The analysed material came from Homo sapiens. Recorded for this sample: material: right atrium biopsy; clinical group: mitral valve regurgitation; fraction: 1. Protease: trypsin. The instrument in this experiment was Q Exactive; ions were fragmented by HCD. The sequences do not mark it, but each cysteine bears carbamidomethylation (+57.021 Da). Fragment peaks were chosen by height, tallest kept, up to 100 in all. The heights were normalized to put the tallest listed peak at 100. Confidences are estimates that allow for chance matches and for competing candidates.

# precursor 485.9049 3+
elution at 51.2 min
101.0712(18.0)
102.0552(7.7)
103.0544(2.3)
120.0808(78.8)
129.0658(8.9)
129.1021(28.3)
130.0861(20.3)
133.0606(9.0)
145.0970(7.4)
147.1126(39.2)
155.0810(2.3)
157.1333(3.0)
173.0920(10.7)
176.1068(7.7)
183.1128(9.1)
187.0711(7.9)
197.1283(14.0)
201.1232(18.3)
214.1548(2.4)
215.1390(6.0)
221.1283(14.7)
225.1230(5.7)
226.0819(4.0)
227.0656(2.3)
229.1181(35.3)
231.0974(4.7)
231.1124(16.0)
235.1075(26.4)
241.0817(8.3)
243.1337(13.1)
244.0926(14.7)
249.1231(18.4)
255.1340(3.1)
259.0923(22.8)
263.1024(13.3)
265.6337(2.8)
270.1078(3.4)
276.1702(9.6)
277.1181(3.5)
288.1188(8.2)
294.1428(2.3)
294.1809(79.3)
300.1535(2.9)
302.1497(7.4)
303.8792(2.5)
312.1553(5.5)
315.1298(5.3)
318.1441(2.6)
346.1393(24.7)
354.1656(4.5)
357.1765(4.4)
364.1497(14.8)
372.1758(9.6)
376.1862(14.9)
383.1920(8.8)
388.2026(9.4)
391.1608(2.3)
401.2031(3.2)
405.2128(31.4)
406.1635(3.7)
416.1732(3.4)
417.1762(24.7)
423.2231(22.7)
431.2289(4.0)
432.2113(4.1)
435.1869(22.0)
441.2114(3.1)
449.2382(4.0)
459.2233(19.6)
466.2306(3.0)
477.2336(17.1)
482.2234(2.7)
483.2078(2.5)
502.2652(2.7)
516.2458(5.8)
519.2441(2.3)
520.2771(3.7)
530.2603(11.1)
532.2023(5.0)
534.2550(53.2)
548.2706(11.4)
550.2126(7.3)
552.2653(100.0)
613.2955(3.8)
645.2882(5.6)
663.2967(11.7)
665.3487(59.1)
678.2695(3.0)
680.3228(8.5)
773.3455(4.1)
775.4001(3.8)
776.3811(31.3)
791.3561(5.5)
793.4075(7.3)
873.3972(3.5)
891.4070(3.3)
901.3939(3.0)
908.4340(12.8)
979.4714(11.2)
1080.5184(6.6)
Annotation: 101.0712 is immonium Q; 102.0552 is immonium E; 120.0808 is immonium F; 129.1021 is y1-H2O; 130.0861 is y1-NH3; 145.0970 is internal TA-CO; 147.1126 is y1; 155.0810 is internal TA-H2O; 173.0920 is internal TA; 187.0711 is internal AD; 201.1232 is a2; 215.1390 is internal IE-CO; 221.1283 is internal FT-CO; 225.1230 is internal IE-H2O; 229.1181 is b2; 231.0974 is internal EE-CO; 231.1124 is internal FT-H2O; 235.1075 is internal DF-CO; 241.0817 is internal EE-H2O; 243.1337 is internal IE; 244.0926 is internal DQ; 249.1231 is internal FT; 259.0923 is internal EE; 263.1024 is internal DF; 270.1078 is internal TAD-H2O; 276.1702 is y2-H2O; 277.1181 is internal EF; 288.1188 is internal TAD; 294.1809 is y2; 315.1298 is internal ADQ; 346.1393 is internal DFT-H2O; 354.1656 is internal IEE-H2O; 357.1765 is internal DQI; 364.1497 is internal DFT; 372.1758 is internal IEE; 376.1862 is b3; 388.2026 is y6-H2O 2+; 405.2128 is y3-H2O; 406.1635 is internal EEF; 423.2231 is y3; 435.1869 is internal DFTA; 449.2382 is a4; 459.2233 is b4-H2O; 477.2336 is b4; 519.2441 is internal IEEF; 520.2771 is a5; 530.2603 is b5-H2O; 534.2550 is y4-H2O; 548.2706 is b5; 552.2653 is y4; 645.2882 is b6-H2O; 663.2967 is b6; 665.3487 is y5; 773.3455 is b7-H2O; 775.4001 is y6-H2O; 776.3811 is y6-NH3; 791.3561 is b7; 793.4075 is y6; 891.4070 is y7-NH3; 908.4340 is y7; 979.4714 is y8; 1080.5184 is y9
Plausible peptides:
  IDFTADQIEEFK - secure
Calculated mass: 1454.6929 Da
Precursor mass error: -0.0 ppm
Intensity explained: 85%
Bonds covered: 10 of 11
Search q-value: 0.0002
Measured neutral mass: 1454.693 Da